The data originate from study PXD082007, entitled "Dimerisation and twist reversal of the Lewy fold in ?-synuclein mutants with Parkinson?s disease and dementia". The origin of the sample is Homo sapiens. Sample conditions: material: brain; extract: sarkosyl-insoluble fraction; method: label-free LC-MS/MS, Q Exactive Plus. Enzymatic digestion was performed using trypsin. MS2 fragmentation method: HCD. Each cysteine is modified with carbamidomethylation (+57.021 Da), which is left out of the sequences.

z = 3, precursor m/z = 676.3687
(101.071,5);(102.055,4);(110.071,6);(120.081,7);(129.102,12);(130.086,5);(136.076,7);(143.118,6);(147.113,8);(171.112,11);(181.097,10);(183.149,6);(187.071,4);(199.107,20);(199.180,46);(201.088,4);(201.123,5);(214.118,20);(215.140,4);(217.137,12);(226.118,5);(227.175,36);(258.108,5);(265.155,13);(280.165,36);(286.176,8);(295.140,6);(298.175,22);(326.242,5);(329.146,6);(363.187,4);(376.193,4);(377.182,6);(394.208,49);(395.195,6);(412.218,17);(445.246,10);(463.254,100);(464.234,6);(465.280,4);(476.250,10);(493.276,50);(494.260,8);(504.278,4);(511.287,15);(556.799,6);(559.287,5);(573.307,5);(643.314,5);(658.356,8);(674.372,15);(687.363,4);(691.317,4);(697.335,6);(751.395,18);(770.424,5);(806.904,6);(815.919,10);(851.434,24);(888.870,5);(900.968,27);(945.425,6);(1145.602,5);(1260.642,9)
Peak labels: a2 199.180, b2 227.175, y17++ 900.968, y16++ 851.434, y14++ 751.395, y6 674.372, y1-H2O 129.102, y15++ 815.919, y11 1260.642, y1 147.113, int(AEGA) 329.146, y15-H2O++ 806.904, y4 464.234, y1-NH3 130.086, int(AEG) 258.108, y10++ 573.307, Imm-Q 101.071, b3 326.242, Imm-E 102.055, y12++ 687.363, y3 363.187
Best hit: IIVAEGAIDTQNKPITSEK, 99%
Modifications: none
Formula: C88H151N23O31
Monoisotopic mass: 2026.0946 Da
Error: -5.1 ppm
Share of listed intensity explained: 32%
Cleavages seen: 11 of 18
Source protein: ATP-dependent 6-phosphofructokinase, platelet type (PFKP, Q01813)
Protein positions: 269-287
Organism: Homo sapiens
Neutral mass: 2026.084 Da
Specificity: one end was not made by the enzyme
Order not fixed by the main ion series: G6-A7, T10-K13, P14-I15, S17-E18